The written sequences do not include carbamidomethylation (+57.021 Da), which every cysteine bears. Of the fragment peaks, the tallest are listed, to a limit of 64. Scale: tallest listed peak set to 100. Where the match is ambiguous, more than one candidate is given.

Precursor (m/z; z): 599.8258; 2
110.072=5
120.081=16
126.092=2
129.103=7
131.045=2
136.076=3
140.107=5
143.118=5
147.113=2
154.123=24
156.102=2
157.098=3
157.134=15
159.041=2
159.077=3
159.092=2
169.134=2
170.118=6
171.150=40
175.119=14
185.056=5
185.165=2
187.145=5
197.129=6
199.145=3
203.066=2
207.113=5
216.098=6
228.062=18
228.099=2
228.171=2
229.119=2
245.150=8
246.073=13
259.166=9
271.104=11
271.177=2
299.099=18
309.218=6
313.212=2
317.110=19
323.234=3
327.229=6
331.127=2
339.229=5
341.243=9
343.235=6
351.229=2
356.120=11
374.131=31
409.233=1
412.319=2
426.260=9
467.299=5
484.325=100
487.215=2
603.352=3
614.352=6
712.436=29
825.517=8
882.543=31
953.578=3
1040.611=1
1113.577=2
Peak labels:
- y4, 484.325
- y8, 882.543
- b4, 374.131
- y6, 712.436
- b3, 317.110
- b3-H2O, 299.099
- b2-H2O, 228.062
- y1, 175.119
- b2, 246.073
- b4-H2O, 356.120
- y7, 825.517
- internal SAG, 216.098
- internal PV, 197.129
- y4-NH3, 467.299
- y9, 953.578
- internal SA, 159.077
- internal PV-CO, 169.134
- b1, 159.041
- b5, 487.215
- internal LD, 229.119
- a1, 131.045
- y2-NH3, 271.177
- y10, 1040.611
Candidates: {"(carb)-DSAGLLDPVLR": "85%"}
Formula: C51H87N15O18
Calculated monoisotopic mass: 1197.6354 Da
Bond coverage: 7 of 10
Source protein: Large ribosomal subunit protein uL4m (Mrpl4, Q9DCU6)
Taxon: Mus musculus
Residues the ladder does not order: L6-D7, P8-L10

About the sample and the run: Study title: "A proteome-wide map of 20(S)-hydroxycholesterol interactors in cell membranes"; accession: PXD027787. The sample comes from Mus musculus. The sample: strain: NIH3T3; material: cell lysate; extract: biotinylated 20(S)-hydroxycholesterol probe pulldown. Proteolysis was carried out with trypsin. Fragment ions were generated by HCD.